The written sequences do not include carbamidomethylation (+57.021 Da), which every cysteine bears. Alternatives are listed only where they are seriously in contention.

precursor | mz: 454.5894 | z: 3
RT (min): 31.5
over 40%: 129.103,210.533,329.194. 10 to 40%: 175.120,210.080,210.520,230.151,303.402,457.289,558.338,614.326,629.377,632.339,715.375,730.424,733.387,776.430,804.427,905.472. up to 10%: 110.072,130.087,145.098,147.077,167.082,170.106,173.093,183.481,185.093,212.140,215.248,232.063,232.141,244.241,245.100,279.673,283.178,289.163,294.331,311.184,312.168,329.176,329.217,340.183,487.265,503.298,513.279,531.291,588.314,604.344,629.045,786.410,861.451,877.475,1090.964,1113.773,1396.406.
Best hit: ARTTTTTATKPGR
Confidence: 0.98
Modified residues: none
Monoisotopic mass: 1360.7423 Da
Share of listed intensity explained: 59%
Source protein: HL04814p (slf, Q8SZK9)
Position in protein: 20-32
Observed mass: 1360.746 Da
Matched peaks: 175.12 is y1, 232.14 is y2, 457.29 is y4, 558.34 is y5, 279.67 is y5(2+), 629.38 is y6, 730.42 is y7, 329.19 is b3, 531.29 is b5, 632.34 is b6, 733.39 is b7, 804.43 is b8, 905.47 is b9, 311.18 is b3-H2O, 312.17 is b3-NH3, 513.28 is b5-H2O, 614.33 is b6-H2O, 715.38 is b7-H2O, 786.41 is b8-H2O, 503.30 is a5, 604.34 is a6, 776.43 is a8, 877.48 is a9, 145.10 is internal TA-CO, 173.09 is internal TA, 212.14 is internal TK-H2O, 230.15 is internal TK, 283.18 is internal KPG

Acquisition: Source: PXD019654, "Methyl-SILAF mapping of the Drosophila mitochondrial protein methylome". The sample originates from Drosophila melanogaster. Cleaved with trypsin. The fragmentation method was HCD.